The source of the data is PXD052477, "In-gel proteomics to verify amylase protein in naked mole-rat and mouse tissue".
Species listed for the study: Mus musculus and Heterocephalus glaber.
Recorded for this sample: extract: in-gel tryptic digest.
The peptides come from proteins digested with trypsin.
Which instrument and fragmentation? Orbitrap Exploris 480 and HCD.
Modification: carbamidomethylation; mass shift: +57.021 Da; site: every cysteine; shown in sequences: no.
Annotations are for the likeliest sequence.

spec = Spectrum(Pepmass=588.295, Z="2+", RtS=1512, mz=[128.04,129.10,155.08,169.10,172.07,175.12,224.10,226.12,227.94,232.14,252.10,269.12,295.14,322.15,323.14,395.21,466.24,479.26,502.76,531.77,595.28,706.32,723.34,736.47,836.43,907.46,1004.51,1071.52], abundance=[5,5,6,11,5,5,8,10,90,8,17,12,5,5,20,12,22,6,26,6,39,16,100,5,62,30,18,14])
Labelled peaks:
- y1, 175.12
- y2, 232.14
- y3, 395.21
- y4, 466.24
- y5, 595.28
- y6, 723.34
- y7, 836.43
- y8, 907.46
- y9, 1004.51
- y9^2+, 502.76
- b2, 172.07
- b3, 269.12
- y6-NH3, 706.32
- b3-NH3, 252.10
- b4-H2O, 322.15
- b4-NH3, 323.14
- int(GP), 155.08
- int(PA), 169.10
- int(GPA), 226.12
Assignment: NGPALQEAYGR (secure)
Calculated mass: 1174.5731 Da
Explained intensity: 75%
Protein: Drebrin-like protein (Dbnl, A0AAX6NYZ6)
Residues: 8-18
Precursor neutral mass: 1174.575 Da
Stretches of unproven order: N1-G2